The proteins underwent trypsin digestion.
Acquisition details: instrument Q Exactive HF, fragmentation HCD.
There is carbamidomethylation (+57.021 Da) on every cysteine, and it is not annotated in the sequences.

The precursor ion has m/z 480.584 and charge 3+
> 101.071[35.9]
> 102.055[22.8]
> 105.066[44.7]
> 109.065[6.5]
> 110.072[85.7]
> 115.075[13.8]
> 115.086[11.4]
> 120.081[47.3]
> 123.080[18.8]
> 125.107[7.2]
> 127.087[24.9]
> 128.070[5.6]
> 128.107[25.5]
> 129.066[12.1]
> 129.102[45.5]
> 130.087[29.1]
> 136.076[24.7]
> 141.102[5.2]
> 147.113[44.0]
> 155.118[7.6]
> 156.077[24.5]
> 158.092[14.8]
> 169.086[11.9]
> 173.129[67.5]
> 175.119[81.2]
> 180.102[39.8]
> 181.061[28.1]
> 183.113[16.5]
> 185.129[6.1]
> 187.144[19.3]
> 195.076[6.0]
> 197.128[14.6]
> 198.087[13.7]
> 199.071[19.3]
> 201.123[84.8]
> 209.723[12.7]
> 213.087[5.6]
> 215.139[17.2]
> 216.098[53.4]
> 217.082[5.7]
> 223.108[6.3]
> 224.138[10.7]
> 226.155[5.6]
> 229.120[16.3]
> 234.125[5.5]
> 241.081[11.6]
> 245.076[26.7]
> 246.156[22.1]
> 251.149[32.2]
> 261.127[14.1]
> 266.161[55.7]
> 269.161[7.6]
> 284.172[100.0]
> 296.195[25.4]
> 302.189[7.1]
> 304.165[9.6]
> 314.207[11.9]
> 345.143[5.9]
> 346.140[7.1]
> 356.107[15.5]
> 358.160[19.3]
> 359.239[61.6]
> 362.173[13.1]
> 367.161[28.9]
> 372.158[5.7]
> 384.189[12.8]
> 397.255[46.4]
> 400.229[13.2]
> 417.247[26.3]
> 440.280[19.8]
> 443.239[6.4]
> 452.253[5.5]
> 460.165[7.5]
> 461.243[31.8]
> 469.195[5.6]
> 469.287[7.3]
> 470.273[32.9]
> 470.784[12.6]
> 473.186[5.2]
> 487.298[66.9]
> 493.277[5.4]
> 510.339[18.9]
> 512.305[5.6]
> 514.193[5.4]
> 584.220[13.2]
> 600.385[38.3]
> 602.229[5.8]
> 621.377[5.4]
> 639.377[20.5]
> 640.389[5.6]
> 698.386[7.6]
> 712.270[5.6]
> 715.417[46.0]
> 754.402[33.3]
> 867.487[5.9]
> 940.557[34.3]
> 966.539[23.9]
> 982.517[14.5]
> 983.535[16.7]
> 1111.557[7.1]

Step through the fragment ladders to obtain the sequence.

A neutral mass of 1438.730 Da follows from the precursor at m/z 480.584 with charge 3+.

The y ladder begins at 19.018 (water plus a proton) and is read from the C-terminus:
y1 147.113: +128.095 = K
y2 284.172: +137.059 = H
y3 397.255: +113.083 = L/I
y4 510.339: +113.084 = L/I
y5 639.377: +129.038 = E
y6 754.402: +115.025 = D
y7 867.487: +113.085 = L/I
y8 982.517: +115.030 = D
y9 1111.557: +129.040 = E
Last y -> MH+ (whole peptide): 328.18 = an unassigned stretch

Sequence with mass gaps: (328.18 Da)EDLDELLHK. Mass does not tell L from I, so L stands for either.

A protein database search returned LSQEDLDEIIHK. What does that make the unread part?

- LSQ: calculated 328.175, observed 328.18
The whole peptide comes to 1438.730 Da, against 1438.730 measured.

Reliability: 99%
Annotated peaks: immonium Q (101.071), immonium E (102.055), immonium H (110.072), y1-H2O (129.102), y1-NH3 (130.087), y1 (147.113), a2 (173.129), b2-H2O (183.113), b2 (201.123), y2-H2O (266.161), y2 (284.172), internal EDL (358.160), y3 (397.255), internal SQED (460.165), internal EDLD (473.186), internal EIIH (493.277), y4 (510.339), y5-H2O (621.377), y5 (639.377), y6 (754.402), y7 (867.487), y8 (982.517), y9 (1111.557)